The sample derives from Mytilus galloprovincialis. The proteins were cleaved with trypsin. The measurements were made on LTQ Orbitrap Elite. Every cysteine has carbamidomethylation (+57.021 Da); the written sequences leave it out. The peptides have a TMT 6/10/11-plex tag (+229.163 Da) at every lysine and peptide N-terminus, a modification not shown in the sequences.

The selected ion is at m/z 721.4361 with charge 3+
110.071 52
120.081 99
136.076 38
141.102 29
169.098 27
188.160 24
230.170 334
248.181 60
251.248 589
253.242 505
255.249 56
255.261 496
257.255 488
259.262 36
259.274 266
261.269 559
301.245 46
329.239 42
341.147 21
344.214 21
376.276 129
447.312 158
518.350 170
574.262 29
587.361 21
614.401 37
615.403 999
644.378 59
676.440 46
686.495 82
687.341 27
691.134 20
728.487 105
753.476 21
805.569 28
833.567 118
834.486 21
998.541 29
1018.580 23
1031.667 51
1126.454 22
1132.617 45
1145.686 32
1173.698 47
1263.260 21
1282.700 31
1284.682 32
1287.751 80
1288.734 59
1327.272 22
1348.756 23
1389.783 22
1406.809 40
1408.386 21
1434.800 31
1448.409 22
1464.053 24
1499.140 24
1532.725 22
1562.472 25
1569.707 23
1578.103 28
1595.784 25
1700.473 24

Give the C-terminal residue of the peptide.
Lysine [K].

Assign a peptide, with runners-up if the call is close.
1. VKFPENNFLPAAK (firm)

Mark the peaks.
imm(F) = 120.081, whole tag = 230.170, a1 = 301.245, b1 = 329.239, int. PEN = 341.147, y1 = 376.276, y2 = 447.312, y3 = 518.350, b6^2 = 587.361, y4 = 615.403, b7^2 = 644.378, b2 = 686.495, y5 = 728.487, a3 = 805.569, b3 = 833.567, b6 = 1173.698, b7 = 1287.751, b8 = 1434.800

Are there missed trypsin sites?
Missed sites: 1, after K2.

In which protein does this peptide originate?
DnaJ homolog subfamily A member 1 (MGAL_10B072769, A0A8B6BTV6), residues 326 to 338.